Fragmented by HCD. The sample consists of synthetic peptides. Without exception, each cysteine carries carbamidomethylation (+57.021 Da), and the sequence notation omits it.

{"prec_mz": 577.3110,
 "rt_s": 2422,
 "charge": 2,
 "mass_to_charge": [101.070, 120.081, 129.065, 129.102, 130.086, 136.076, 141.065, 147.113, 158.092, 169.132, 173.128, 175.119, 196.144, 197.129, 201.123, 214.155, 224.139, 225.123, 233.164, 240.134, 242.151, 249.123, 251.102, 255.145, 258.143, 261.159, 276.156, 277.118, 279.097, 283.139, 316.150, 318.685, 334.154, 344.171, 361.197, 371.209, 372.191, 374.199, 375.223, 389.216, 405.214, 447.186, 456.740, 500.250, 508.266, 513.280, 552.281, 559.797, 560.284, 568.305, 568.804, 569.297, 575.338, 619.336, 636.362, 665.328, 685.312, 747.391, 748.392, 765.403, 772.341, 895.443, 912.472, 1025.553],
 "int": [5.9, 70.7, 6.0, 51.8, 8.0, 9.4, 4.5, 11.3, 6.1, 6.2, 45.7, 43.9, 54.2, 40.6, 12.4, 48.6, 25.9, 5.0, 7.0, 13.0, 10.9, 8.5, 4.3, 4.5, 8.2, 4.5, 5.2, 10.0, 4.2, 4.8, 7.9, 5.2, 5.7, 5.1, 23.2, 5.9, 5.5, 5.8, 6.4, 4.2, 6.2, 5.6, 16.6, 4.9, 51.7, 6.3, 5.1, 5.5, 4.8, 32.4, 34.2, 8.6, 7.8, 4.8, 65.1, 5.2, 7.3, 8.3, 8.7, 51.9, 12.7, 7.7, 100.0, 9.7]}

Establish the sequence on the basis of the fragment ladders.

Precursor m/z 577.3110, charge 2+, neutral mass 1152.607 Da.

y-ion ladder, read starting at the C-terminus, from H2O plus a proton (19.018):
y1 175.119: +156.101 = R
y2 361.197: +186.078 = W
y3 508.266: +147.069 = F
y4 636.362: +128.096 = K
y5 765.403: +129.041 = E
y6 912.472: +147.069 = F
y7 1025.553: +113.081 = L/I
Subtract the last y ion from the whole peptide (MH+): 128.06 = Q

b series read N-terminus first; origin at a proton (1.007):
b2 242.151: +241.144 = a gap that fits L/I + Q (order open)
b3 389.216: +147.065 = F

The sequence assigned to this spectrum is QLFEKFWR, and its computed mass is 1152.608 Da. The ladders do not distinguish L from I.

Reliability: confident, 99%
Interpreted peaks: 101.070 -> a1; 120.081 -> immonium F; 158.092 -> y1-NH3; 175.119 -> y1; 214.155 -> a2; 224.139 -> b2-H2O; 225.123 -> b2-NH3; 233.164 -> LF-CO internal; 240.134 -> EK-H2O internal; 242.151 -> b2; 249.123 -> FE-CO internal; 258.143 -> EK internal; 261.159 -> LF internal; 277.118 -> FE internal; 318.685 -> y4^2; 334.154 -> FW internal; 344.171 -> y2-NH3; 361.197 -> y2; 371.209 -> b3-H2O; 372.191 -> b3-NH3; 374.199 -> y5-H2O^2; 389.216 -> b3; 405.214 -> FEK internal; 456.740 -> y6^2; 500.250 -> b4-H2O; 508.266 -> y3; 513.280 -> y7^2; 552.281 -> FEKF internal; 568.305 -> precursor-H2O^2; 568.804 -> precursor-NH3^2; 619.336 -> y4-NH3; 636.362 -> y4; 747.391 -> y5-H2O; 765.403 -> y5; 895.443 -> y6-NH3; 912.472 -> y6; 1025.553 -> y7